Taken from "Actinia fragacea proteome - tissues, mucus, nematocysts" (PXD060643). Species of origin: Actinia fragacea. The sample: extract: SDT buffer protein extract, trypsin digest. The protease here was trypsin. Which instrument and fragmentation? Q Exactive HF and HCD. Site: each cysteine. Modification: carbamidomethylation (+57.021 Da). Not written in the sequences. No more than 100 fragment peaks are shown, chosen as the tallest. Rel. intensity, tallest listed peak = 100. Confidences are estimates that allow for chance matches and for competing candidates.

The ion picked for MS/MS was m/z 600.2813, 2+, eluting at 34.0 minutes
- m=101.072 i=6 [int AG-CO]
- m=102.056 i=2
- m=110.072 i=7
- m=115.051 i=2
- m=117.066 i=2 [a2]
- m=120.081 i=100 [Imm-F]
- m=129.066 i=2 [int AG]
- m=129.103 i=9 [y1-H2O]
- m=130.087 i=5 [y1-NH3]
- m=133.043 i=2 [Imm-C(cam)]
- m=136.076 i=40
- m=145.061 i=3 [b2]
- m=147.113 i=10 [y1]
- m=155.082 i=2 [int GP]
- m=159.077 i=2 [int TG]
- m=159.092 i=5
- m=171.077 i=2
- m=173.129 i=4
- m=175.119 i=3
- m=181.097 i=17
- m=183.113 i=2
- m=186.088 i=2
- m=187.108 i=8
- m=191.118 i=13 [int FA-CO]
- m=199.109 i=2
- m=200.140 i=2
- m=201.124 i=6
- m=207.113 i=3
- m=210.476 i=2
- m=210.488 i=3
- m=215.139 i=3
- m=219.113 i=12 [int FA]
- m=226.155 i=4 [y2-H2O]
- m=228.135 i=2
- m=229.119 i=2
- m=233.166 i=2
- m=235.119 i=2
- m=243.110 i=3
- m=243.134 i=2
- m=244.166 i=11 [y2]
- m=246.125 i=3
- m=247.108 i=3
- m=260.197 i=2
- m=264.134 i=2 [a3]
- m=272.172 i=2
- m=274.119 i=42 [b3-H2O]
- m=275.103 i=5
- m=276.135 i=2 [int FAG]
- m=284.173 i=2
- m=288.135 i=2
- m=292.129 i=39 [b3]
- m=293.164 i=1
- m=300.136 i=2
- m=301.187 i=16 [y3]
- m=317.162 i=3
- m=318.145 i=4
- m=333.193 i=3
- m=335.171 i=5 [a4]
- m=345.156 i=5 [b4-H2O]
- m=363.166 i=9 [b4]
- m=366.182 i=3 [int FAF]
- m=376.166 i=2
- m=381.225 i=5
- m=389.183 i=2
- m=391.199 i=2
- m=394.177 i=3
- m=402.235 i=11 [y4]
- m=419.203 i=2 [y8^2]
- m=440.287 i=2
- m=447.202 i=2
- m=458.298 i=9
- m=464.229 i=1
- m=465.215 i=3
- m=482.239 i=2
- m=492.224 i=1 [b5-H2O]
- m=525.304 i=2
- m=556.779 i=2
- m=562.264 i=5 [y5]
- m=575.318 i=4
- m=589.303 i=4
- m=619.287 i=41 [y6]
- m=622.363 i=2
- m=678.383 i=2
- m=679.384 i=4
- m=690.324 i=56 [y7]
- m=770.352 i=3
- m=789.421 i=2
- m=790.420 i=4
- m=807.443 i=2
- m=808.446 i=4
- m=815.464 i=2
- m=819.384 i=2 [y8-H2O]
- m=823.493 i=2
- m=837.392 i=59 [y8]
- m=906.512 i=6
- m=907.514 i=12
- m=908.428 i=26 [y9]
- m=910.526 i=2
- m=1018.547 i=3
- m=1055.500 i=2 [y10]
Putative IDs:
#1 GSFAFAGCTGPK: near certain, 99%
Chemical formula: C53H78N14O16S
Matched intensity: 67%
Cleavages seen: 10 of 11
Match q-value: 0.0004
Observed mass: 1198.548 Da